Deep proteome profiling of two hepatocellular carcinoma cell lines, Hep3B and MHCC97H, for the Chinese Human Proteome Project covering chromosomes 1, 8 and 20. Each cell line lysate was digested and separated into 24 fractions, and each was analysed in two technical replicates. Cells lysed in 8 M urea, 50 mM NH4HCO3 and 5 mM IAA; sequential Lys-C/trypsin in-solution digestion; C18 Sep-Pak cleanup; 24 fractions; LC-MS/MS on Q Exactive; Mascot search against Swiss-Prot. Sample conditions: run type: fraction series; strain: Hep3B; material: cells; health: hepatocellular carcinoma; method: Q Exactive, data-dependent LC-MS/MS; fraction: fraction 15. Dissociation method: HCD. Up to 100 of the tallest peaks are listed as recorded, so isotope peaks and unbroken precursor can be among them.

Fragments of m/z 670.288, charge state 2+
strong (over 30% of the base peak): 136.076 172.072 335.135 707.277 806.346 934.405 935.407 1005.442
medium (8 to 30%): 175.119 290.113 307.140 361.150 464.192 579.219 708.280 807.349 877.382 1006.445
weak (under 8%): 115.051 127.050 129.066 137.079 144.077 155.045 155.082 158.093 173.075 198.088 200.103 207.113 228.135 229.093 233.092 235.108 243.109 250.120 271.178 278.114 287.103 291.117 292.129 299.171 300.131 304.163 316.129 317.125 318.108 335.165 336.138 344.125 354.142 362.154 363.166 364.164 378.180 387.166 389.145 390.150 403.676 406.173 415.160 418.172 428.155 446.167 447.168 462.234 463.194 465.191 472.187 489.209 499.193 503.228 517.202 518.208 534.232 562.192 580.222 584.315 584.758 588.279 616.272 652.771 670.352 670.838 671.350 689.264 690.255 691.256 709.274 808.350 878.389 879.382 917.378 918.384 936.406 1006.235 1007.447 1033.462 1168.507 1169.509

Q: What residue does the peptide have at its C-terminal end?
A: Arginine, symbol R.

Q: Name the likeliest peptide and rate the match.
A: GNYAGAVQDC(cam)ER
Confidence in the match: confident
Close rivals: none close

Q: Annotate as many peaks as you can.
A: internal-AG (129.07), imm(Y) (136.08), imm(Y) M+1 (137.08), a2 (144.08), b2-NH3 (155.05), y1-NH3 (158.09), b2 (172.07), b2 M+1 (173.08), y1 (175.12), internal-AGA (200.10), internal-YA-CO (207.11), internal-VQ (228.14), internal-YA (235.11), internal-NY-CO (250.12), internal-NY (278.11), internal-YAG (292.13), internal-AVQ (299.17), y2 (304.16), a3 (307.14), b3-H2O (317.13), b3-NH3 (318.11), b3 (335.14), b3 M+1 (336.14), internal-YAGA (363.17), a4 (378.18), b4-NH3 (389.15), b4-NH3 M+1 (390.15), y6^2+ (403.68), b4 (406.17), b5-NH3 (446.17), b5-NH3 M+1 (447.17), b5 (463.19), y3 (464.19), y3 M+1 (465.19), y9^2+ (503.23), b6-NH3 (517.20), b6-NH3 M+1 (518.21), b6 (534.23), y4-NH3 (562.19), y4 (579.22), y4 M+1 (580.22), y10^2+ (584.76), b7-NH3 (616.27), y5-H2O (689.26), y5-NH3 (690.26), y5-NH3 M+1 (691.26), y5 (707.28), y5 M+1 (708.28), y6 (806.35), y6 M+1 (807.35), y6 M+2 (808.35), y7 (877.38), y7 M+1 (878.39), y8-NH3 (917.38), y8-NH3 M+1 (918.38), y8 (934.41), y8 M+1 (935.41), y8 M+2 (936.41), y9 (1005.44), y9 M+1 (1006.45), y9 M+2 (1007.45), y10 (1168.51), y10 M+1 (1169.51)

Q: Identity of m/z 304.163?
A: m/z 304.163, ion y2, the last 2 residues (ER), charge 1+.

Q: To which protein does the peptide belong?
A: Small glutamine-rich tetratricopeptide repeat-containing protein alpha (SGTA, O43765), residues 139 to 150.

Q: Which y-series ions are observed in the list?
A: y1, y2, y3, y4, y5, y6, y7, y8, y9 and y10.